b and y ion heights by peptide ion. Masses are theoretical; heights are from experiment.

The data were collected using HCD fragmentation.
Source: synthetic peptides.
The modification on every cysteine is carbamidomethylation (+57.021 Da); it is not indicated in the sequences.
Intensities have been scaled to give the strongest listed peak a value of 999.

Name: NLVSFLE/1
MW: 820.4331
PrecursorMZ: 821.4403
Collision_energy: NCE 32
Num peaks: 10
148.060 40 y1
228.134 999 b2
261.145 340 y2
327.203 789 b3
408.213 50 y3
414.235 160 b4
495.245 50 y4
561.303 60 b5
594.313 30 y5
674.387 50 b6

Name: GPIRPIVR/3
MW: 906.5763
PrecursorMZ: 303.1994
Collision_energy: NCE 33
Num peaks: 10
155.081 100 b2
175.119 879 y1
242.666 120 y4++
274.187 160 y2
320.716 220 y5++
367.240 50 b7++
377.258 999 y6++
387.271 100 y3
425.785 90 y7++
484.324 819 y4

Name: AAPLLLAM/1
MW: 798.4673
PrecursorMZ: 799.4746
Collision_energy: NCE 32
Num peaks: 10
150.058 30 y1
221.095 120 y2
240.134 370 b3
334.180 40 y3
353.218 719 b4
447.264 40 y4
466.302 999 b5
579.386 549 b6
650.424 100 b7
657.400 210 y6

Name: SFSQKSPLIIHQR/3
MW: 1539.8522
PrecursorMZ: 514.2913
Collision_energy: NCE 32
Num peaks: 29
175.119 290 y1
220.622 250 y3++
235.108 300 b2
277.164 210 y4++
303.178 220 y2
322.140 40 b3
333.166 20 b6++
333.706 110 y5++
381.693 120 b7++
390.248 30 y6++
438.774 170 y7++
440.236 899 y3
450.198 30 b4
482.290 130 y8++
546.338 250 y9++
553.320 999 y4
578.293 70 b5
610.367 30 y10++
653.883 350 y11++
665.325 230 b6
666.405 470 y5
727.417 20 y12++
762.378 50 b7
779.489 90 y6
875.462 350 b8
876.541 400 y7
963.573 260 y8
988.546 100 b9
1091.668 70 y9

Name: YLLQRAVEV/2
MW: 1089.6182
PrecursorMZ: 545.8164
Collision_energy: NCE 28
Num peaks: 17
118.086 90 y1
247.129 70 y2
277.155 390 b2
337.703 10 b5++
373.221 50 b6++
390.239 30 b3
407.743 40 y7++
422.756 30 b7++
487.277 50 b8++
573.336 100 y5
674.398 40 b5
701.394 290 y6
745.436 110 b6
814.478 999 y7
844.504 330 b7
927.562 140 y8
973.547 150 b8

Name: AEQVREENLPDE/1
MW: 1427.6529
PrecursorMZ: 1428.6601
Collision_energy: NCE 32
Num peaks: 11
201.087 40 b2
329.146 200 b3
360.140 140 y3
428.214 70 b4
584.315 140 b5
713.358 70 b6
842.400 260 b7
956.443 230 b8
1069.527 120 b9
1228.580 140 y10
1281.607 999 b11

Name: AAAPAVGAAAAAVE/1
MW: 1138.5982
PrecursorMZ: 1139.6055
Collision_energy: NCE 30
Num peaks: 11
214.119 60 b3
311.171 130 b4
382.208 240 b5
481.277 330 b6
538.298 809 b7
609.336 999 b8
680.373 969 b9
751.410 769 b10
822.447 569 b11
893.484 220 b12
926.494 90 y11